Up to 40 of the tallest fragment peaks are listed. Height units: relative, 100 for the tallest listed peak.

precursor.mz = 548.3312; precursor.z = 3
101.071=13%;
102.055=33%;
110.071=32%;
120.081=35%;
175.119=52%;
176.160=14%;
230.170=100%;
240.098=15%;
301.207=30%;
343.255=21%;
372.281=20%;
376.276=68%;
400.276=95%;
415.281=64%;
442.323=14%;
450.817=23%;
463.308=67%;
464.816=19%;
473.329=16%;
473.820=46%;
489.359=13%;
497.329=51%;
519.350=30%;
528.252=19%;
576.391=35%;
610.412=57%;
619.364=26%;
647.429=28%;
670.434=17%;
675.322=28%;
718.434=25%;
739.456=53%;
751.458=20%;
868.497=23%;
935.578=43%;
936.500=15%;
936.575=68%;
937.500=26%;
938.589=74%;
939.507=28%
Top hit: [TMT6plex]-GPLLEEQALSK[TMT6plex]
Confidence: almost certain, 99%
Mass error: +0.6 ppm | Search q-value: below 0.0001 | Observed mass: 1641.972 Da | Order not fixed by the main ion series: G1-L3
Fragment matches: {"101.071": "immonium Q", "102.055": "immonium E", "230.170": "tag ion", "376.276": "y1", "463.308": "y2", "497.329": "b3", "576.391": "y3", "610.412": "b4", "647.429": "y4", "739.456": "b5", "868.497": "b6"}

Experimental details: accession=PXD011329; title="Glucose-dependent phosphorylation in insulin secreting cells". The sample material stems from Rattus norvegicus. Digestion protease: trypsin. The measurements were made on LTQ Orbitrap Elite.